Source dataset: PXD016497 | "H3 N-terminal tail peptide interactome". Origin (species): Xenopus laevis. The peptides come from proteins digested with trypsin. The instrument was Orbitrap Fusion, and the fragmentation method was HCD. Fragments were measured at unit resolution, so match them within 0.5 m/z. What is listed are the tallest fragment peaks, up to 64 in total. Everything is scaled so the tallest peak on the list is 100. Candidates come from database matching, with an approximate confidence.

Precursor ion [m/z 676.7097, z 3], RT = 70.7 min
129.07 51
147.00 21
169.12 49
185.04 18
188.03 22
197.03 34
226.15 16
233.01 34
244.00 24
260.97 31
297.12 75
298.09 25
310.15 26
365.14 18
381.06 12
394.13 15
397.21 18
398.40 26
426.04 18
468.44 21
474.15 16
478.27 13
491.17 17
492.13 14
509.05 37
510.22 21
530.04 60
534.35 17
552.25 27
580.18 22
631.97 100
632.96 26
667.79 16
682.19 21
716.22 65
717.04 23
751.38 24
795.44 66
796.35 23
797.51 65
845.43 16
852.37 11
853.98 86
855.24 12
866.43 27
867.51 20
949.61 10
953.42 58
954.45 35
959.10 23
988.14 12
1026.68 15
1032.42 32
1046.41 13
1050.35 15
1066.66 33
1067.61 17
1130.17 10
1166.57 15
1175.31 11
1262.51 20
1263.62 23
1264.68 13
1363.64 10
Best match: (pyro)-QGQETAPAPVLSAPVLNKPK
Match probability: 99%
Formula: C91H150N24O28
Calculated monoisotopic mass: 2027.1051 Da
Backbone bonds with an ion: 13 of 19
Observed mass: 2027.107 Da
Order not fixed by the main ion series: P9-V10, S12-A13, P14-K18
Peak annotations: y12^2 (631.97), b3 (297.12), y7 (795.44), y14^2 (716.22), y9 (953.42), y1-H2O (129.07), b2 (169.12), b5-H2O (509.05), y9 M+1 (954.45), y10 (1066.66), y8 or y17^2 (866.43), y7^2 (398.40), y15^2 (751.38), y2 (244.00), y7 M+1 (796.35), y19^2 (959.10), b6-H2O (580.18), y1 (147.00), b4 (426.04), y10 M+1 (1067.61), b9-H2O (845.43), y2-H2O (226.15), y13^2 (667.79)